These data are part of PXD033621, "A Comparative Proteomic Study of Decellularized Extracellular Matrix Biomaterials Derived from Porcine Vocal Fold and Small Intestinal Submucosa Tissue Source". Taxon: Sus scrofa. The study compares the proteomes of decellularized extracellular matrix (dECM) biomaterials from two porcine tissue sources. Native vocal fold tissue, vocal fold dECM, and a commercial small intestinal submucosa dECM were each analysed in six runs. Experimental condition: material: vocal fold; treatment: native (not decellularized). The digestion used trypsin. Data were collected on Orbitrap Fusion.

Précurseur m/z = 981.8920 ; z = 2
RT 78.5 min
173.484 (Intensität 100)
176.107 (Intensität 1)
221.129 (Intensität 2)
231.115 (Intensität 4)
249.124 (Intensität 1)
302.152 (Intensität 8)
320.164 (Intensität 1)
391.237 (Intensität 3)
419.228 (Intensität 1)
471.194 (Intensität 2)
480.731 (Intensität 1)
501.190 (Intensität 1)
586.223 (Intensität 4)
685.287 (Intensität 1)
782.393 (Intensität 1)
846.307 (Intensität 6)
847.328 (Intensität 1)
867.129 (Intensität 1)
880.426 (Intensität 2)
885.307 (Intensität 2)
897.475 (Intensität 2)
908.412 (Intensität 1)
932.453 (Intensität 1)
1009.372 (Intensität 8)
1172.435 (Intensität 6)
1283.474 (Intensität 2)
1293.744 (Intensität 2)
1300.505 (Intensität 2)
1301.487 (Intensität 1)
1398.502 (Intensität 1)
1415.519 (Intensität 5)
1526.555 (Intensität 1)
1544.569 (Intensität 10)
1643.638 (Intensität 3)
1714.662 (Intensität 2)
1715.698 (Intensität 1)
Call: FTAVEDQYYC[Carboxymethyl]VDC[Carboxymethyl]YK
P(correct): 99%
Next best: none close
Formula: C87H119N17O31S2
Calculated mass: 1961.7699 Da
Cleavages seen: 11 of 14
Observed mass: 1961.769 Da
Fragment matches:
173.484 (Intensität 100) = n/a
176.107 (Intensität 1) = n/a
221.129 (Intensität 2) = a2
231.115 (Intensität 4) = b2-18
249.124 (Intensität 1) = b2
302.152 (Intensität 8) = b3-18
320.164 (Intensität 1) = b3
391.237 (Intensität 3) = a4
419.228 (Intensität 1) = b4
471.194 (Intensität 2) = y3
480.731 (Intensität 1) = n/a
501.190 (Intensität 1) = n/a
586.223 (Intensität 4) = y4
685.287 (Intensität 1) = y5
782.393 (Intensität 1) = n/a
846.307 (Intensität 6) = y6
847.328 (Intensität 1) = n/a
867.129 (Intensität 1) = n/a
880.426 (Intensität 2) = n/a
885.307 (Intensität 2) = n/a
897.475 (Intensität 2) = n/a
908.412 (Intensität 1) = n/a
932.453 (Intensität 1) = n/a
1009.372 (Intensität 8) = y7
1172.435 (Intensität 6) = y8
1283.474 (Intensität 2) = y9-17
1293.744 (Intensität 2) = n/a
1300.505 (Intensität 2) = y9
1301.487 (Intensität 1) = n/a
1398.502 (Intensität 1) = y10-17
1415.519 (Intensität 5) = y10
1526.555 (Intensität 1) = y11-18
1544.569 (Intensität 10) = y11
1643.638 (Intensität 3) = y12
1714.662 (Intensität 2) = y13
1715.698 (Intensität 1) = n/a